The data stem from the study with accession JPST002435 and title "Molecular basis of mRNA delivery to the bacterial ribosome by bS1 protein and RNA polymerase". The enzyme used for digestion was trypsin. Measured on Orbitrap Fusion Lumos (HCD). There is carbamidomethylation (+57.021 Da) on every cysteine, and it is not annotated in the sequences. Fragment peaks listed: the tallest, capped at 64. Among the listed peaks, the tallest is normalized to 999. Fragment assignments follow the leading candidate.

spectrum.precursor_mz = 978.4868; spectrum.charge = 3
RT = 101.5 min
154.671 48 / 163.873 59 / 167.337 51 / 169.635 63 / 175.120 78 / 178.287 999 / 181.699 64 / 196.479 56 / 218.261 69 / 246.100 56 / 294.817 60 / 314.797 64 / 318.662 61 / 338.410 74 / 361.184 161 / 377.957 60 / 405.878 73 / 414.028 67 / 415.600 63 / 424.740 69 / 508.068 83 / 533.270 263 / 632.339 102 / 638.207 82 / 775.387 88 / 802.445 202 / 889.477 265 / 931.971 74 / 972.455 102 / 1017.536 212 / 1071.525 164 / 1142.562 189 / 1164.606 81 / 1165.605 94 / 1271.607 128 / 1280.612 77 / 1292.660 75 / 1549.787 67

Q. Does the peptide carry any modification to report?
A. No, none.

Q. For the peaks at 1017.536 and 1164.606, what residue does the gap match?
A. The gap amounts to 147.070; the matching residue is phenylalanine (F) at residue mass 147.068.

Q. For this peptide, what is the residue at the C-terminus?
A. R (arginine).

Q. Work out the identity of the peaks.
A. 889.48 [y(9)], 533.27 [y(5)], 1017.54 [y(10)], 802.45 [y(8)], 1142.56 [b(11)], 1071.53 [b(10)], 361.18 [y(3)], 1271.61 [b(12)], 972.46 [b(9)], 632.34 [y(6)], 1165.61 [y(11)+i], 775.39 [y(14)^2], 1164.61 [y(11)], 175.12 [y(1)], 1280.61 [y(24)-H2O^2], 1292.66 [y(12)], 931.97 [y(17)^2]

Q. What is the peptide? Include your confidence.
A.
1) EIISEAEAEVAEIQEQFQSGLVTAGER (99%)

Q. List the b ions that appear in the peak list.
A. b9, b10, b11 and b12.